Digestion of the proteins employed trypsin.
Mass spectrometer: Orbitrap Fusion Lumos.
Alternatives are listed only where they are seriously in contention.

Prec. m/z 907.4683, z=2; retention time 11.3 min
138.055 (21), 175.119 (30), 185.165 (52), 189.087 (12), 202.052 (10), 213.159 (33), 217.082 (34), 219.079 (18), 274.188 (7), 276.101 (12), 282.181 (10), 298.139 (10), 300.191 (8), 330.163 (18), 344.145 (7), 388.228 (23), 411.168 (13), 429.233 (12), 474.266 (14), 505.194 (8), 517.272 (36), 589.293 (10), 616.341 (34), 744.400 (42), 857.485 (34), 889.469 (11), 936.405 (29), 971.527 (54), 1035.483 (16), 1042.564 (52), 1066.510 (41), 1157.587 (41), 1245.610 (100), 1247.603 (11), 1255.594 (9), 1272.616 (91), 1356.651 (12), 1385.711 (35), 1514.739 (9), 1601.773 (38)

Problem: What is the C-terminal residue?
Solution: Arginine, R.

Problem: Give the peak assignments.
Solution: 175.119 is y1; 274.188 is y2; 388.228 is y3; 517.272 is y4; 616.341 is y5; 744.400 is y6; 857.485 is y7; 971.527 is y8; 1042.564 is y9; 1157.587 is y10; 1272.616 is y11; 1385.711 is y12; 1514.739 is y13; 1601.773 is y14; 213.159 is b2; 300.191 is b3; 429.233 is b4; 1255.594 is y11-NH3; 282.181 is b3-H2O; 185.165 is a2; 189.087 is internal SE-CO; 217.082 is internal SE; 330.163 is internal SEL; 344.145 is internal LDD

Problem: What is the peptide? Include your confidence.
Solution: LVSELDDANLQVENVR
ID confidence: confident, 99%
Next best: none close

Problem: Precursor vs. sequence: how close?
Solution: Against the calculated m/z of 907.4682, the error is +0.2 ppm.